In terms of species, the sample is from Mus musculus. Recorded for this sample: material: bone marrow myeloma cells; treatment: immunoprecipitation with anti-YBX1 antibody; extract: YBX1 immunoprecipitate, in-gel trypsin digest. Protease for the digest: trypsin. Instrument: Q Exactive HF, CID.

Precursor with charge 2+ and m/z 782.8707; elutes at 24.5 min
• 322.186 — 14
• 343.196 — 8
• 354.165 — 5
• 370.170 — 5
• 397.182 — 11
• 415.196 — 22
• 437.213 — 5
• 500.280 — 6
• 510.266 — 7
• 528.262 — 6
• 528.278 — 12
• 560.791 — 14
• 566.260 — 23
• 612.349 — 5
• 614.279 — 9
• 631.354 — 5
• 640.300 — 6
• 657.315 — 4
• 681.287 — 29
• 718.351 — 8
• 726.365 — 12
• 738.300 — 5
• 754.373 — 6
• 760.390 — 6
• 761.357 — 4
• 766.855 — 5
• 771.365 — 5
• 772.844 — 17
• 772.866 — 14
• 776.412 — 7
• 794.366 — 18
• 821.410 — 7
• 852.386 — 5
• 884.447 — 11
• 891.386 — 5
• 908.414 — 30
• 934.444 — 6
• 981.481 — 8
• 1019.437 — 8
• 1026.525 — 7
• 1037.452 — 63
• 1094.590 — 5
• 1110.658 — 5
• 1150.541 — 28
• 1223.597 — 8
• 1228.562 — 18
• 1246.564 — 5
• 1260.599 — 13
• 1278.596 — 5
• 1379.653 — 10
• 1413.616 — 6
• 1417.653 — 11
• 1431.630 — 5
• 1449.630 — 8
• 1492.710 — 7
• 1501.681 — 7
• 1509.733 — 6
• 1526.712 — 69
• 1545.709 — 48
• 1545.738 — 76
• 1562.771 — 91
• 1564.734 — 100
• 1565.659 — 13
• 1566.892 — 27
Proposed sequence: [+57.0215]-AGTQIENIDEDFR
Est. probability: 60%
Measured neutral mass: 1563.727 Da
Annotation: 322.186 y2; 437.213 y3; 566.260 y4; 681.287 y5; 794.366 y6; 908.414 y7; 1037.452 y8; 1150.541 y9; 1278.596 y10; 1379.653 y11; 415.196 b4; 528.278 b5; 657.315 b6; 771.365 b7; 884.447 b8; 891.386 y7-NH3; 1019.437 y8-H2O; 1260.599 y10-H2O; 397.182 b4-H2O; 510.266 b5-H2O; 640.300 b6-NH3; 981.481 b9-H2O; 500.280 a5; 1564.734 parent; 343.196 internal TQI